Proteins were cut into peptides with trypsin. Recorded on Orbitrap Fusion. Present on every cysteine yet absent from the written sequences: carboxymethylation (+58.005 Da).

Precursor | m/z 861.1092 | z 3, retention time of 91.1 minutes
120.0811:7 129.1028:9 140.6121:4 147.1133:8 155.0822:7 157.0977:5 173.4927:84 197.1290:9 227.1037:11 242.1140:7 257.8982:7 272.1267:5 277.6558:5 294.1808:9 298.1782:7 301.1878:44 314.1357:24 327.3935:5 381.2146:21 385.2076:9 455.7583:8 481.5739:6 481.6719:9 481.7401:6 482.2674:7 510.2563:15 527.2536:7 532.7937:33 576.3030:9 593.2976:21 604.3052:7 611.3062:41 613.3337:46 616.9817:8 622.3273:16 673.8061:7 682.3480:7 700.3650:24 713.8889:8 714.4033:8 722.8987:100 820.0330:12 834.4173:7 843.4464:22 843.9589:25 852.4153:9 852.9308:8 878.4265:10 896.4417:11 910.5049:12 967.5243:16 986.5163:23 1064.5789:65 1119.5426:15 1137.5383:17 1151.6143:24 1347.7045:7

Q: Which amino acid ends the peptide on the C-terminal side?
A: Lysine, written K.

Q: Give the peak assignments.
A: 147.1133 [y(1)], 301.1878 [y(3)], 613.3337 [y(7)], 700.3650 [y(8)], 910.5049 [y(10)], 455.7583 [y(10)^2+], 967.5243 [y(11)], 1064.5789 [y(12)], 532.7937 [y(12)^2+], 1151.6143 [y(13)], 576.3030 [y(13)^2+], 722.8987 [y(16)^2+], 843.4464 [y(19)^2+], 227.1037 [b(2)], 314.1357 [b(3)], 510.2563 [b(5)], 611.3062 [b(6)], 896.4417 [b(9)], 1137.5383 [b(12)], 129.1028 [y(1)-H2O], 385.2076 [y(4)-NH3], 682.3480 [y(8)-H2O], 713.8889 [y(16)-H2O^2+], 593.2976 [b(6)-H2O], 878.4265 [b(9)-H2O], 1119.5426 [b(12)-H2O], 155.0822 [int(PG)], 197.1290 [int(PV)], 242.1140 [int(PGS)], 294.1808 [int(PPV)], 298.1782 [int(PVT)], 381.2146 [int(SPPV)]

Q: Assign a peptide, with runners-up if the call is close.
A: PESPVTPSTPGSPPVSPGPLSPGGTPGK
Probability: 0.99